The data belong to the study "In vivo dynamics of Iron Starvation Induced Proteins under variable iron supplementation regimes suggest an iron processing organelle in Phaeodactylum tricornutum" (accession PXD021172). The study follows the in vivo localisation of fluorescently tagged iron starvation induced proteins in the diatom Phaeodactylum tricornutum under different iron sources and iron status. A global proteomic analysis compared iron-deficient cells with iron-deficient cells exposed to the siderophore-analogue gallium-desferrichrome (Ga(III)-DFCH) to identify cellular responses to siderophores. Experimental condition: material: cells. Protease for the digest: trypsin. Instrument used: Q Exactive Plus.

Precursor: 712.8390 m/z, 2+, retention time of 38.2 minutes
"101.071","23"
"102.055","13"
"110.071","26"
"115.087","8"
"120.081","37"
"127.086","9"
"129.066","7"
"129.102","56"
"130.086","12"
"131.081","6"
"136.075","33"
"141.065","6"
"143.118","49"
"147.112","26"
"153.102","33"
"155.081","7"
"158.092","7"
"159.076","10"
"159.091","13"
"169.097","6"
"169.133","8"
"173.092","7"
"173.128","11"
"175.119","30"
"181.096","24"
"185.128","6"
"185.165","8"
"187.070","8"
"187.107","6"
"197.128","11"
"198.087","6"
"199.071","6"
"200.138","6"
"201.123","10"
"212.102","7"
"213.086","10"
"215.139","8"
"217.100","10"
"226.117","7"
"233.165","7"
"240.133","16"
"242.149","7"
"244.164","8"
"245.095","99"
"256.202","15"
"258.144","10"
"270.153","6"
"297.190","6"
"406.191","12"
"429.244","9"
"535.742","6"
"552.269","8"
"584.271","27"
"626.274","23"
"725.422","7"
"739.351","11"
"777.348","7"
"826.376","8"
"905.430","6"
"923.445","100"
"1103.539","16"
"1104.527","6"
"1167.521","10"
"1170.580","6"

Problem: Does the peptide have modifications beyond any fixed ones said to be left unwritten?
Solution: Yes, oxidation on M5.

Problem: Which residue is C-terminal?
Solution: It is lysine (K).

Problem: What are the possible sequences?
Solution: GSIPM(+15.99)PSIGYGSDK - 0.99

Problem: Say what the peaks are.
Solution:
- 147.112: y1
- 406.191: y4
- 626.274: y6
- 739.351: y7
- 923.445: y9
- 535.742: y10^2
- 1167.521: y11
- 584.271: y11^2
- 258.144: b3
- 129.102: y1-H2O
- 130.086: y1-NH3
- 905.430: y9-H2O
- 1103.539: y11-CH4SO
- 552.269: y11-CH4SO^2
- 240.133: b3-H2O
- 136.075: imm Y

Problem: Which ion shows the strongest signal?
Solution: The ion y9 accounts for m/z 923.445: the last 9 residues (PSIGYGSDK), charge 1+.